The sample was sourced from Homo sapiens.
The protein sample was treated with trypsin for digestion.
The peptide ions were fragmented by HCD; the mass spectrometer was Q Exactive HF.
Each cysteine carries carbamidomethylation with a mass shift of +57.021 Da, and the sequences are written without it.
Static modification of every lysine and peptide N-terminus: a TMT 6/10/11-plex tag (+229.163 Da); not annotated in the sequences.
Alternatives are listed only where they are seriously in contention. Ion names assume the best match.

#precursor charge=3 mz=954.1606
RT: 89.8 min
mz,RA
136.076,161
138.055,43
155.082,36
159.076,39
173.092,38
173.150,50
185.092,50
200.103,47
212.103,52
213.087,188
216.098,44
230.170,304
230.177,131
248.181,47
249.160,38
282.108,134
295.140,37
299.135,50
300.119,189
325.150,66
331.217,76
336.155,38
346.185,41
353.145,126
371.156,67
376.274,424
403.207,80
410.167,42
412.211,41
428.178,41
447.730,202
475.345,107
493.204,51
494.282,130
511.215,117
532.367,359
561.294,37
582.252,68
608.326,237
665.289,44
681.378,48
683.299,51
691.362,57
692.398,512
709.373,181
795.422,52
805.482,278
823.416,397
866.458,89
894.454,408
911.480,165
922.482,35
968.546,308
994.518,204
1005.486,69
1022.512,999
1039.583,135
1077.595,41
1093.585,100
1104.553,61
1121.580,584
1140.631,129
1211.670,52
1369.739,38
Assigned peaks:
- y1, 376.274
- y2, 475.345
- y3, 532.367
- y4, 692.398
- y5, 805.482
- y6, 968.546
- y7, 1039.583
- y8, 1140.631
- y9, 1211.670
- y11, 1369.739
- b1, 331.217
- b2, 494.282
- b3, 608.326
- b4, 709.373
- b5, 823.416
- b6, 894.454
- b7, 1022.512
- b8, 1121.580
- b4-H2O, 691.362
- b7-NH3, 1005.486
- b8-NH3, 1104.553
- a4, 681.378
- a5, 795.422
- a6, 866.458
- a7, 994.518
- a8, 1093.585
- internal TA-H2O, 155.082
- internal SA, 159.076
- internal TA, 173.092
- internal PD-CO, 185.092
- internal AQ, 200.103
- internal PD, 213.087
- internal NT, 216.098
- internal PDS-H2O, 282.108
- internal PDS, 300.119
- internal TAY, 336.155
- internal PDSA, 371.156
- internal PDSAG, 428.178
- internal YNTN, 493.204
- imm. Y, 136.076
- intact tag, 230.170
Hits: {"TYNTNAQVPDSAGTATAYLCGVK": "firm"}
Chemical formula: C118[13C]8H200N30[15N]2O41S
Mass error: +4.2 ppm
Share of listed intensity explained: 82%